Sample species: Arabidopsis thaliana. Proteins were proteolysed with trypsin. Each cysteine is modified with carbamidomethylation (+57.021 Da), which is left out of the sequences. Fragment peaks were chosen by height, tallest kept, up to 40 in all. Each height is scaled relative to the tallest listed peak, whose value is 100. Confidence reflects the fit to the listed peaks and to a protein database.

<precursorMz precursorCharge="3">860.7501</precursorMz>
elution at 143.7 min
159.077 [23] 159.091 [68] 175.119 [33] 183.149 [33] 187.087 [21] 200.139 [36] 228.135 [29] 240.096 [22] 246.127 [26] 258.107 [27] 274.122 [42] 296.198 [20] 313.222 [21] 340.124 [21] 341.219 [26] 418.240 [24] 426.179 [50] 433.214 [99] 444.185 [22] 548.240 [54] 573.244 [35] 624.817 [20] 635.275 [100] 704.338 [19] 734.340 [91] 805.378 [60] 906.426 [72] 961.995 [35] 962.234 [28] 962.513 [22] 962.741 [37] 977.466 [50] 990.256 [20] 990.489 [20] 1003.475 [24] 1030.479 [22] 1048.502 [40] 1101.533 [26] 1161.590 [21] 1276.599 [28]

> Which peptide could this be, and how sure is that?
EQWFLDALNLGSSAAATAVSN(deam)GGSGR - 0.99

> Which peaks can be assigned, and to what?
m/z 635.275: y7
m/z 433.214: y5
m/z 734.340: y8
m/z 906.426: y10
m/z 159.091: immonium W
m/z 805.378: y9
m/z 548.240: y6
m/z 977.466: y11
m/z 426.179: b3-H2O
m/z 1048.502: y12
m/z 200.139: internal LN-CO
m/z 573.244: b4-H2O
m/z 175.119: y1
m/z 228.135: internal LN
m/z 258.107: b2
m/z 1101.533: y13-H2O
m/z 341.219: internal LNL
m/z 1003.475: b8
m/z 159.077: internal SA
m/z 1030.479: y12-H2O
m/z 444.185: b3
m/z 240.096: b2-H2O
m/z 704.338: b5